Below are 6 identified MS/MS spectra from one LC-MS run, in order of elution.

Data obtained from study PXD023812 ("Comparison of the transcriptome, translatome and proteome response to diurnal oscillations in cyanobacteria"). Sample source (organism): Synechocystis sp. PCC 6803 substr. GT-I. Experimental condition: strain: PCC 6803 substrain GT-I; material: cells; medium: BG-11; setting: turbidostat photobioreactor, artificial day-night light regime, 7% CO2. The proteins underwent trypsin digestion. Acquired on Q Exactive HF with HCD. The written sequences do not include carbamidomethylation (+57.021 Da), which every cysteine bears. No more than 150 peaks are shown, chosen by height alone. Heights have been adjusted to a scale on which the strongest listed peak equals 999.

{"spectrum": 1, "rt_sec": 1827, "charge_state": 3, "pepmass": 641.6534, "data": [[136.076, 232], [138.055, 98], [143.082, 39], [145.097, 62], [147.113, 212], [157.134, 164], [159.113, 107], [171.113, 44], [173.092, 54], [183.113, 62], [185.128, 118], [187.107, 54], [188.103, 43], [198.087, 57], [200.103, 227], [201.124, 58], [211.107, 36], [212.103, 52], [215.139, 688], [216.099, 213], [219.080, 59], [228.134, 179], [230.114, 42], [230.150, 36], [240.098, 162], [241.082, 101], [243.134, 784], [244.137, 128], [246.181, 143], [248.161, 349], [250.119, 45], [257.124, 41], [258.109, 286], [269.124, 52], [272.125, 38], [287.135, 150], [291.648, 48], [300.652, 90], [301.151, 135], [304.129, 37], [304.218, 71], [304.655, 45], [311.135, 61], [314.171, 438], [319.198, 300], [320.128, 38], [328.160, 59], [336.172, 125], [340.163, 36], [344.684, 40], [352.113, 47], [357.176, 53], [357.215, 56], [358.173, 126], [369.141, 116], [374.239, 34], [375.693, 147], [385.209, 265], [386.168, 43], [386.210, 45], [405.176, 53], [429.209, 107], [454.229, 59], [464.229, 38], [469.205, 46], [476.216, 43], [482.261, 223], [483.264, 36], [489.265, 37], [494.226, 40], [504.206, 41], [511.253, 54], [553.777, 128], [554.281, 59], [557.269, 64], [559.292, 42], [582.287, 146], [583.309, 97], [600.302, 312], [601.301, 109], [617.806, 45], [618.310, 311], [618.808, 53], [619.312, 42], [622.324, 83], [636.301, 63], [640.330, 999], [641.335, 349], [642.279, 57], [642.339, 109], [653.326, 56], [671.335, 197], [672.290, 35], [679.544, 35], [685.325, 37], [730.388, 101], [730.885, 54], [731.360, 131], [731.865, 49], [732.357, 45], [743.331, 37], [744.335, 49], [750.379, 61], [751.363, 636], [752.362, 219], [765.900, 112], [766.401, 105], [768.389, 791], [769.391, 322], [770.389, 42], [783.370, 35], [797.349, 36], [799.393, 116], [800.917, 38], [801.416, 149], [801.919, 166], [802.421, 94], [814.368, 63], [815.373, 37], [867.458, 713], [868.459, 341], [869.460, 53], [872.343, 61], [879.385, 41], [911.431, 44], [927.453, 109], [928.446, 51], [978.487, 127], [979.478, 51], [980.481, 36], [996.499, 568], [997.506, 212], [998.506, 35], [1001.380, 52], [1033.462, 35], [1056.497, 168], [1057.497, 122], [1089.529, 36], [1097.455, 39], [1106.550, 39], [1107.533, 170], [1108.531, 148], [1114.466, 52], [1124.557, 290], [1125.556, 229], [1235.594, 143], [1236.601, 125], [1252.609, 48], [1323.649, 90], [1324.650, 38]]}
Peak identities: 136.076 immonium Y; 143.082 internal-AA; 145.097 internal-AT-CO; 147.113 y1; 173.092 internal-AT; 188.103 internal-SQ-CO; 198.087 internal-SQ-H2O; 200.103 internal-QA; 212.103 internal-AAS-H2O; 215.139 a2; 216.099 internal-SQ; 228.134 internal-VQ; 230.114 internal-AAS; 230.150 y2-H2O; 240.098 internal-QE-H2O; 243.134 b2; 244.137 b2 iso1; 248.161 y2; 257.124 internal-QQ; 258.109 internal-QE; 269.124 internal-ASQ-H2O; 272.125 internal-EAA; 287.135 internal-ASQ; 314.171 b3; 319.198 y3; 328.160 internal-QAQ; 357.176 internal-QEV; 357.215 a4; 358.173 internal-AASQ; 375.693 y7-H2O²⁺; 385.209 b4; 386.168 internal-QQE; 386.210 b4 iso1; 454.229 b5-H2O; 482.261 y4; 483.264 y4 iso1; 553.777 y10-H2O²⁺; 554.281 y10-H2O²⁺ iso1; 582.287 b6-H2O; 583.309 y5; 600.302 b6; 601.301 b6 iso1; 617.806 y11-H2O²⁺; 622.324 y6-H2O; 653.326 b7-H2O; 671.335 b7; 750.379 y7-H2O; 751.363 y7-NH3; 752.362 y7-NH3 iso1; 768.389 y7; 769.391 y7 iso1; 770.389 y7 iso2; 799.393 b8; 867.458 y8; 868.459 y8 iso1; 869.460 y8 iso2; 927.453 b9; 978.487 y9-H2O; 996.499 y9; 997.506 y9 iso1; 998.506 y9 iso2; 1056.497 b10; 1057.497 b10 iso1; 1106.550 y10-H2O; 1107.533 y10-NH3; 1108.531 y10-NH3 iso1; 1124.557 y10; 1125.556 y10 iso1; 1235.594 y11-NH3; 1236.601 y11-NH3 iso1; 1252.609 y11; 1323.649 y12; 1324.650 y12 iso1
Shortlist:
  LEAASQAQQEVQGTYATK: 0.99
Elemental formula: C81H131N23O31
Theoretical neutral mass: 1921.9381 Da
Bonds covered: 14 of 17
From protein: Chromosome partition protein Smc (smc, P73340)
Residues the ladder does not order: L1-E2, S5-Q6, Q12-G13

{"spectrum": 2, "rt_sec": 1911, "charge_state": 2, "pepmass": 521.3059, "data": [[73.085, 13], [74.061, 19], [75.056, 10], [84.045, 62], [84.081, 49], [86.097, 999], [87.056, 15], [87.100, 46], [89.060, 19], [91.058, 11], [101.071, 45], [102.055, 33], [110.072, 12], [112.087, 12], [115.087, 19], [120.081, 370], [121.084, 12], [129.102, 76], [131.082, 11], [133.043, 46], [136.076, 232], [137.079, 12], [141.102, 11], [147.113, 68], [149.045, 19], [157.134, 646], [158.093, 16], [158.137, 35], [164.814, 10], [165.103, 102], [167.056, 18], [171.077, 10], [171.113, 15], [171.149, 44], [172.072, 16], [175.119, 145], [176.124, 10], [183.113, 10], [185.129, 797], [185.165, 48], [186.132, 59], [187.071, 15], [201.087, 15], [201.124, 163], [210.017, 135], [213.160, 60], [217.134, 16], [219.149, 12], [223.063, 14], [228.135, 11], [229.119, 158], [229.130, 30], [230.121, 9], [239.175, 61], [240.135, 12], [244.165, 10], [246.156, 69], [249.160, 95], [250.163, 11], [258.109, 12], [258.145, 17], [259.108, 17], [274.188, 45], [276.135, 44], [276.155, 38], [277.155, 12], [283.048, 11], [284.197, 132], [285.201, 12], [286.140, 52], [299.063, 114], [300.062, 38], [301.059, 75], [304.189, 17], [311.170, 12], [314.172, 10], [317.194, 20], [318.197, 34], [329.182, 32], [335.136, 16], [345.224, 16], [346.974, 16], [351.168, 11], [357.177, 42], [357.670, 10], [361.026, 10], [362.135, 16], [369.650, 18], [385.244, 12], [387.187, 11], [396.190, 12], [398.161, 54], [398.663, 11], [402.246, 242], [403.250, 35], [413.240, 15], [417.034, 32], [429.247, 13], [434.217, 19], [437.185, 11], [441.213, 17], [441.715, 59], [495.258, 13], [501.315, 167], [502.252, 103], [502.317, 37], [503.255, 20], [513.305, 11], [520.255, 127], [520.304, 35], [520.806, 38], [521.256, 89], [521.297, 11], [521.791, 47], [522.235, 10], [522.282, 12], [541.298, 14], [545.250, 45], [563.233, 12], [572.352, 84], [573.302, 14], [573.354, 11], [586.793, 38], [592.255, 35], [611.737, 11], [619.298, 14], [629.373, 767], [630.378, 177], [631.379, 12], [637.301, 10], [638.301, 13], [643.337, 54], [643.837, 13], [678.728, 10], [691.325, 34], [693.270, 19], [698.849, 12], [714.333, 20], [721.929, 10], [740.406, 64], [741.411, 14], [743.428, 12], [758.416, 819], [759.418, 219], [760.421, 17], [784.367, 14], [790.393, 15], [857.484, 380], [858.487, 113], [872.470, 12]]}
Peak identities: 84.045 immonium E-H2O; 86.097 immonium L/I; 87.100 immonium L/I iso1; 102.055 immonium E; 112.087 immonium R-NH3; 157.134 a2; 158.093 y1-NH3; 158.137 a2 iso1; 171.113 internal-AV; 175.119 y1; 176.124 y1 iso1; 185.129 b2; 185.165 internal-LV-CO; 186.132 b2 iso1; 187.071 internal-EG; 201.124 internal-VE-CO; 213.160 internal-LV; 228.135 internal-GAV; 229.119 internal-VE; 229.130 y2-NH3; 230.121 internal-VE iso1; 246.156 y2; 258.109 internal-EGA; 284.197 b3; 285.201 b3 iso1; 286.140 internal-VEG; 345.224 y3; 357.177 internal-VEGA; 385.244 a4; 402.246 y4; 403.250 y4 iso1; 413.240 b4; 429.247 y9²⁺; 501.315 y5; 502.317 y5 iso1; 513.305 a6; 541.298 b6; 572.352 y6; 573.354 y6 iso1; 629.373 y7; 630.378 y7 iso1; 631.379 y7 iso2; 740.406 y8-H2O; 741.411 y8-H2O iso1; 758.416 y8; 759.418 y8 iso1; 760.421 y8 iso2; 857.484 y9; 858.487 y9 iso1
Shortlist:
  ALVEGAVGVAR: 0.99
Elemental formula: C45H80N14O14
Theoretical neutral mass: 1040.5978 Da
Bonds covered: 9 of 10
From protein: Photosystem II assembly lipoprotein Ycf48 (ycf48, P73069)
Residues the ladder does not order: A1-L2

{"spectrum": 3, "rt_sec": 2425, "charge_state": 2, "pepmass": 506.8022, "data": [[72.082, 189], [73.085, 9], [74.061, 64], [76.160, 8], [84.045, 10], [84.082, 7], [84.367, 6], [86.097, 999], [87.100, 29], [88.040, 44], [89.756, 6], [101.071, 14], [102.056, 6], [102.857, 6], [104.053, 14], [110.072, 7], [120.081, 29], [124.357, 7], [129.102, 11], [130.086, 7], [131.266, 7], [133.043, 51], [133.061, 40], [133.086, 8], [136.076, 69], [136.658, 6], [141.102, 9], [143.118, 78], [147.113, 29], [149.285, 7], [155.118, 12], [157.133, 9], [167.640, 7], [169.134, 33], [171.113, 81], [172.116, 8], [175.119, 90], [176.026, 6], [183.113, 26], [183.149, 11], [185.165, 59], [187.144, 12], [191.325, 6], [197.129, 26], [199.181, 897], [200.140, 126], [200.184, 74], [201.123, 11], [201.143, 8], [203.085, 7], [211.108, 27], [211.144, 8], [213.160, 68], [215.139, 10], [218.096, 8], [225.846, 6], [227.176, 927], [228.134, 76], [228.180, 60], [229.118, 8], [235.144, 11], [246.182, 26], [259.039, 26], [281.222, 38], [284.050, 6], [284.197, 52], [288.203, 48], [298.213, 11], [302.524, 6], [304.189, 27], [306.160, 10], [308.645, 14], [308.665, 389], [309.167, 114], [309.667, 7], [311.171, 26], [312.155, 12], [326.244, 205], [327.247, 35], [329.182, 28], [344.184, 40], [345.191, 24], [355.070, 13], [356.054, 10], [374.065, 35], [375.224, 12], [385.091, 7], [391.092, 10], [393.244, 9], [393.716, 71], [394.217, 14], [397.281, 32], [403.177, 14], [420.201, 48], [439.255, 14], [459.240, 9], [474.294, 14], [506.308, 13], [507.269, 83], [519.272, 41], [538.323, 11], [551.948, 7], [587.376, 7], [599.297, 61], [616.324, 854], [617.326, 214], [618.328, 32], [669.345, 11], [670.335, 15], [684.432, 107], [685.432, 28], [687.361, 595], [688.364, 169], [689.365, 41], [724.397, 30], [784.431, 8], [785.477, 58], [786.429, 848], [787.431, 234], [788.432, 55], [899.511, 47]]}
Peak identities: 72.082 immonium V; 73.085 immonium V iso1; 86.097 immonium L/I; 87.100 immonium L/I iso1; 104.053 immonium M; 143.118 internal-VA-CO; 169.134 internal-PV-CO; 171.113 internal-VA; 172.116 internal-VA iso1; 175.119 y1; 185.165 internal-LV-CO; 197.129 internal-PV; 199.181 a2; 200.184 a2 iso1; 213.160 internal-LV; 227.176 b2; 228.180 b2 iso1; 284.197 internal-LVA; 306.160 y2; 308.665 y5²⁺; 309.167 y5²⁺ iso1; 309.667 y5²⁺ iso2; 311.171 internal-PVN; 326.244 b3; 327.247 b3 iso1; 344.184 y6²⁺; 393.716 y7²⁺; 394.217 y7²⁺ iso1; 397.281 b4; 403.177 y3-NH3; 420.201 y3; 519.272 y4; 599.297 y5-NH3; 616.324 y5; 617.326 y5 iso1; 618.328 y5 iso2; 670.335 y6-NH3; 687.361 y6; 688.364 y6 iso1; 689.365 y6 iso2; 786.429 y7; 787.431 y7 iso1; 788.432 y7 iso2; 899.511 y8
Shortlist:
  LLVAPVNMR: 0.99
Elemental formula: C45H81N13O11S
Theoretical neutral mass: 1011.5899 Da
Bonds covered: 8 of 8
From protein: Polyphosphate kinase (ppk, Q55898)
Residues the ladder does not order: none

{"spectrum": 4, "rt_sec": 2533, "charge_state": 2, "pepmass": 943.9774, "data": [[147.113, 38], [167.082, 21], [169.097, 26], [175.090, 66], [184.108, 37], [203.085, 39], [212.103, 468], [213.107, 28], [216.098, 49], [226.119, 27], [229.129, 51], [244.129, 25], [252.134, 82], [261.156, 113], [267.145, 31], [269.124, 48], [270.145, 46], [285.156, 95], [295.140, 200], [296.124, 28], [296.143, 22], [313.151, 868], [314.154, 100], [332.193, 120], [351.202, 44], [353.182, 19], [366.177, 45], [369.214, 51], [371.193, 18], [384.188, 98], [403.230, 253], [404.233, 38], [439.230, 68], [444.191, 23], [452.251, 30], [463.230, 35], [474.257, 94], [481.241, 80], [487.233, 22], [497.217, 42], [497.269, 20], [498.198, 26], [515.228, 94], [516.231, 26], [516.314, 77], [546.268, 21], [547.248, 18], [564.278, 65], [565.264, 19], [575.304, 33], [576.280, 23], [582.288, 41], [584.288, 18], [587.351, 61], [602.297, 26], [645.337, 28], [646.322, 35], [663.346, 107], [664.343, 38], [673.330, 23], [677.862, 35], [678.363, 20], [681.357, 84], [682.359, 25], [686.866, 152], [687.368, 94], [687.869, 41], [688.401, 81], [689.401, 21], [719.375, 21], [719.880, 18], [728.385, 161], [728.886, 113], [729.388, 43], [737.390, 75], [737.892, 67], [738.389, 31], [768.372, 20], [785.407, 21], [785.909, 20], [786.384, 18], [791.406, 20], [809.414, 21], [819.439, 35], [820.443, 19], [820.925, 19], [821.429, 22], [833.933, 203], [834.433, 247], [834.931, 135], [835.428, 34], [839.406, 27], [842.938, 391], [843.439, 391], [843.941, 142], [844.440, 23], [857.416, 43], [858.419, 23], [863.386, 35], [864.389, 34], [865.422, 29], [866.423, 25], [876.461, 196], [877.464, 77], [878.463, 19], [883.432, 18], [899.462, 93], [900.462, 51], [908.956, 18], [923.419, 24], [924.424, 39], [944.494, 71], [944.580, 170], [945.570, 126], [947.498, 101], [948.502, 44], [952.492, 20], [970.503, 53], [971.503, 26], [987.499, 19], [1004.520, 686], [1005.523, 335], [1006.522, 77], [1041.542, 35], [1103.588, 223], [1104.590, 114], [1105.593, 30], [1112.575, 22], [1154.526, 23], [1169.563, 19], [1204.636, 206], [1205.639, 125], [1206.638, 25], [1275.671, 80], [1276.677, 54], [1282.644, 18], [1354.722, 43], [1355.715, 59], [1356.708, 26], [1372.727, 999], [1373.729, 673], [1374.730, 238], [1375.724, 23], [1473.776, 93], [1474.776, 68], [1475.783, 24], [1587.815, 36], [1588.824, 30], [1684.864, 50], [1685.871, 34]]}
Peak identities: 147.113 y1; 169.097 internal-PA; 175.090 a2; 184.108 internal-PN-CO; 203.085 b2; 212.103 internal-PN; 213.107 internal-PN iso1; 216.098 internal-NT; 244.129 y2-NH3; 252.134 internal-TPA-H2O; 261.156 y2; 270.145 internal-TPA; 285.156 internal-VGAG; 295.140 internal-PNT-H2O; 296.143 internal-PNT-H2O iso1; 313.151 internal-PNT; 314.154 internal-PNT iso1; 332.193 y3; 369.214 internal-PATV; 371.193 internal-TPAT; 384.188 internal-NTPA; 403.230 y4; 404.233 y4 iso1; 444.191 internal-MPNT; 474.257 y10²⁺; 481.241 internal-PNTPA; 487.233 a5; 497.217 b5-H2O; 497.269 internal-PATVGA; 498.198 b5-NH3; 515.228 b5; 516.231 b5 iso1; 516.314 y5; 582.288 internal-PNTPAT; 587.351 y6; 677.862 y15-H2O²⁺; 678.363 y15-H2O²⁺ iso1; 686.866 y15²⁺; 687.368 y15²⁺ iso1; 687.869 y15²⁺ iso2; 688.401 y7; 689.401 y7 iso1; 728.385 y16-H2O²⁺; 728.886 y16-H2O²⁺ iso1; 729.388 y16-H2O²⁺ iso2; 737.390 y16²⁺; 737.892 y16²⁺ iso1; 738.389 y16²⁺ iso2; 785.407 y17-H2O²⁺; 785.909 y17-H2O²⁺ iso1; 819.439 y8; 820.443 y8 iso1; 833.933 y18-H2O²⁺; 834.433 y18-NH3²⁺; 834.931 y18-NH3²⁺ iso1; 835.428 y18-NH3²⁺ iso2; 842.938 y18²⁺; 843.439 y18²⁺ iso1; 843.941 y18²⁺ iso2; 844.440 y18²⁺ iso3; 865.422 b9-H2O; 866.423 b9-H2O iso1; 876.461 y9; 877.464 y9 iso1; 878.463 y9 iso2; 883.432 b9; 947.498 y10; 948.502 y10 iso1; 987.499 y11-NH3; 1004.520 y11; 1005.523 y11 iso1; 1006.522 y11 iso2; 1103.588 y12; 1104.590 y12 iso1; 1105.593 y12 iso2; 1204.636 y13; 1205.639 y13 iso1; 1206.638 y13 iso2; 1275.671 y14; 1276.677 y14 iso1; 1354.722 y15-H2O; 1355.715 y15-H2O iso1; 1356.708 y15-H2O iso2; 1372.727 y15; 1373.729 y15 iso1; 1374.730 y15 iso2; 1375.724 y15 iso3; 1473.776 y16; 1474.776 y16 iso1; 1475.783 y16 iso2; 1587.815 y17; 1588.824 y17 iso1; 1684.864 y18; 1685.871 y18 iso1
Shortlist:
  AMPNTPATVGAGMTAIAANK: 0.99
Elemental formula: C79H135N23O26S2
Theoretical neutral mass: 1885.9390 Da
Bonds covered: 18 of 19
From protein: Pyrroline-5-carboxylate reductase (proC, P74572)
Residues the ladder does not order: A1-M2

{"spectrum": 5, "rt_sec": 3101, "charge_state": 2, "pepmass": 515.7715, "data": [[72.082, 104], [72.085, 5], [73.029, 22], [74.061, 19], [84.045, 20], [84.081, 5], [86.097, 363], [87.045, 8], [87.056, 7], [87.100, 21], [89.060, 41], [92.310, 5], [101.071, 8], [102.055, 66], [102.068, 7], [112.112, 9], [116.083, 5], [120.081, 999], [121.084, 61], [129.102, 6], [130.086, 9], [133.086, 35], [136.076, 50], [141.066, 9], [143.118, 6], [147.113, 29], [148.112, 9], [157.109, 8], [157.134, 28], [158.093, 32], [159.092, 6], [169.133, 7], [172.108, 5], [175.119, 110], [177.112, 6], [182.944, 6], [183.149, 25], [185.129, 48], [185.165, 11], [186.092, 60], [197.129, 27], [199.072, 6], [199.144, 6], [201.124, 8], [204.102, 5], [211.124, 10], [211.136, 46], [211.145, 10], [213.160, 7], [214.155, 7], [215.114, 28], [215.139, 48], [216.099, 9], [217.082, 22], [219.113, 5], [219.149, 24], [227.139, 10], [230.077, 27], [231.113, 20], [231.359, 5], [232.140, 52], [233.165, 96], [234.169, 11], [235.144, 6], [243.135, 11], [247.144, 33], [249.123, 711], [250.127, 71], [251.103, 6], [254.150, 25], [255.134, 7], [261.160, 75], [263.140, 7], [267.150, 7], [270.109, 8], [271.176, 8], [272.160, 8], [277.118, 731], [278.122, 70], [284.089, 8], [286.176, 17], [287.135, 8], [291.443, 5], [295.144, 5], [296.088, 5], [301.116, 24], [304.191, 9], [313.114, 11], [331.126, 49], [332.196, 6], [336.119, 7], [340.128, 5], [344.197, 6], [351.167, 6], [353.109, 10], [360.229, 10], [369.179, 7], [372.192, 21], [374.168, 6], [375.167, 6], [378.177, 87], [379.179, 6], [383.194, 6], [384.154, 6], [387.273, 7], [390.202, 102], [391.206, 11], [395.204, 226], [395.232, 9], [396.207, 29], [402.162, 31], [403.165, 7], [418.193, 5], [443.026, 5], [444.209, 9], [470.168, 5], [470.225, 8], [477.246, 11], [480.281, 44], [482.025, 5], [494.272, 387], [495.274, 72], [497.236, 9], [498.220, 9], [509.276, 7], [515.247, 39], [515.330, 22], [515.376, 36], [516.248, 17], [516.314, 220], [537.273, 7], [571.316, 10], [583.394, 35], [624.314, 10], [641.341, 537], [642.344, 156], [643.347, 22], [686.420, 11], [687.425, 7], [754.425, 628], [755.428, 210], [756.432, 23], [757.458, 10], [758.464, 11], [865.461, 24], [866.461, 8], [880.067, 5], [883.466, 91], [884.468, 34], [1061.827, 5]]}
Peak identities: 72.082 immonium V; 84.045 immonium E-H2O; 86.097 immonium L/I; 87.100 immonium L/I iso1; 102.055 immonium E; 120.081 immonium F; 121.084 immonium F iso1; 136.076 immonium Y; 157.109 y1-H2O; 158.093 y1-NH3; 175.119 y1; 215.114 y2-NH3; 215.139 internal-EL-CO; 219.149 internal-FV-CO; 232.140 y2; 233.165 internal-LF-CO; 234.169 internal-LF-CO iso1; 235.144 internal-VY-CO; 243.135 internal-EL; 247.144 internal-FV; 249.123 a2; 250.127 a2 iso1; 261.160 internal-LF; 263.140 internal-VY; 277.118 b2; 278.122 b2 iso1; 360.229 internal-LFV; 372.192 b3-H2O; 378.177 y3-NH3; 379.179 y3-NH3 iso1; 390.202 b3; 391.206 b3 iso1; 395.204 y3; 396.207 y3 iso1; 477.246 y4-NH3; 494.272 y4; 495.274 y4 iso1; 509.276 a4; 537.273 b4; 624.314 y5-NH3; 641.341 y5; 642.344 y5 iso1; 643.347 y5 iso2; 754.425 y6; 755.428 y6 iso1; 756.432 y6 iso2; 865.461 y7-H2O; 866.461 y7-H2O iso1; 883.466 y7; 884.468 y7 iso1
Shortlist:
  FELFVYGR: 0.99
Elemental formula: C51H71N11O12
Theoretical neutral mass: 1029.5284 Da
Bonds covered: 7 of 7
From protein: Lysine--tRNA ligase (lysS, P73443)
Residues the ladder does not order: none

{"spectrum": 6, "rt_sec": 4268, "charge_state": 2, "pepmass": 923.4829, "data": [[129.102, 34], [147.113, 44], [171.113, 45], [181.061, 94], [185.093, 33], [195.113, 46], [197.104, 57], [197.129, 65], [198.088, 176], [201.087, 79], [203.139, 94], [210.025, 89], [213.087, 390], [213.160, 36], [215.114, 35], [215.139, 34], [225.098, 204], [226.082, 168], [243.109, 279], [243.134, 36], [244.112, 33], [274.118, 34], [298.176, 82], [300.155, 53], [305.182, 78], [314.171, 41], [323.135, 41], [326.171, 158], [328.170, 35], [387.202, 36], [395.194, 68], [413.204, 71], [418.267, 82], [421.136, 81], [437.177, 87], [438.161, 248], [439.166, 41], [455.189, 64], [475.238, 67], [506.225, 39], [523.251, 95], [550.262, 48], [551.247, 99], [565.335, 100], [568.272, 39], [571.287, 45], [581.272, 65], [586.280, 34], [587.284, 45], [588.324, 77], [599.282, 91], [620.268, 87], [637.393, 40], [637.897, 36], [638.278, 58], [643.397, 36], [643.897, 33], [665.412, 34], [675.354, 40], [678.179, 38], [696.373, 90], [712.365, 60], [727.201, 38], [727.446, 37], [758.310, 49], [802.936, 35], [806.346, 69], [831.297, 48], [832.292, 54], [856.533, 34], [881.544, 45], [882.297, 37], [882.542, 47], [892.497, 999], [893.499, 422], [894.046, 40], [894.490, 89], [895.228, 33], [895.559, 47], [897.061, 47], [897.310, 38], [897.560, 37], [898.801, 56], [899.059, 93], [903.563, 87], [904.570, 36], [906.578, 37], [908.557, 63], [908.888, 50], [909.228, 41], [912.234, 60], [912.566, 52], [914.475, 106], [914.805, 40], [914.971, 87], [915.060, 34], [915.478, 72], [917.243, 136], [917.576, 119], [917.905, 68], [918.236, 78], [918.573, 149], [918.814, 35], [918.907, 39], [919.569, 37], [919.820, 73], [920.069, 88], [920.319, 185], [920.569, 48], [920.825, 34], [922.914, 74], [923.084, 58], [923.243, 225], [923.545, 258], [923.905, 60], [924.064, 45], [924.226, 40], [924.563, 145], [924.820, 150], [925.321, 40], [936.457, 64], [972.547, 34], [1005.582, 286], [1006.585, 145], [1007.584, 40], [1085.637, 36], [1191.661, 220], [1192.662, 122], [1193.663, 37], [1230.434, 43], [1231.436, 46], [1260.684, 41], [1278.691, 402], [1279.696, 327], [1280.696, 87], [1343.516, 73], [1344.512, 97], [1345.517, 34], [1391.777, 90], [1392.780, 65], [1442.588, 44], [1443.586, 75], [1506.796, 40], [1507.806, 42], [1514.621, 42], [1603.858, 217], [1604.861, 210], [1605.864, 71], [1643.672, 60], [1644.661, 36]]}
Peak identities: 129.102 y1-H2O; 147.113 y1; 185.093 internal-PD-CO; 197.129 internal-PV; 213.087 internal-PD; 215.114 a2; 225.098 b2-H2O; 226.082 b2-NH3; 243.109 b2; 244.112 b2 iso1; 274.118 internal-SW; 305.182 y3; 323.135 b3-NH3; 326.171 internal-PDI; 328.170 internal-PVM; 387.202 internal-ISW; 413.204 internal-PDIS; 418.267 y4; 437.177 b4-H2O; 438.161 b4-NH3; 439.166 b4-NH3 iso1; 455.189 b4; 475.238 internal-PVMF; 550.262 b5-H2O; 551.247 b5-NH3; 565.335 y5; 568.272 b5; 588.324 internal-PVMFL; 599.282 internal-PDISW; 638.278 b6-NH3; 675.354 internal-PVMFLS; 696.373 y6; 712.365 internal-PDISWI; 892.497 y8; 893.499 y8 iso1; 914.475 prec-H2O²⁺; 914.971 prec-H2O²⁺ iso1; 915.478 prec-H2O²⁺ iso2; 936.457 b8-H2O; 1005.582 y9; 1006.585 y9 iso1; 1007.584 y9 iso2; 1191.661 y10; 1192.662 y10 iso1; 1193.663 y10 iso2; 1260.684 y11-H2O; 1278.691 y11; 1279.696 y11 iso1; 1280.696 y11 iso2; 1391.777 y12; 1392.780 y12 iso1; 1506.796 y13; 1507.806 y13 iso1; 1603.858 y14; 1604.861 y14 iso1; 1605.864 y14 iso2
Shortlist:
  QNPDISWIPVMFLSAK: 0.99
Elemental formula: C86H132N20O23S
Theoretical neutral mass: 1844.9495 Da
Bonds covered: 12 of 15
From protein: NarL subfamily (slr1909, P73104)
Residues the ladder does not order: Q1-N2, P9-V10, S14-A15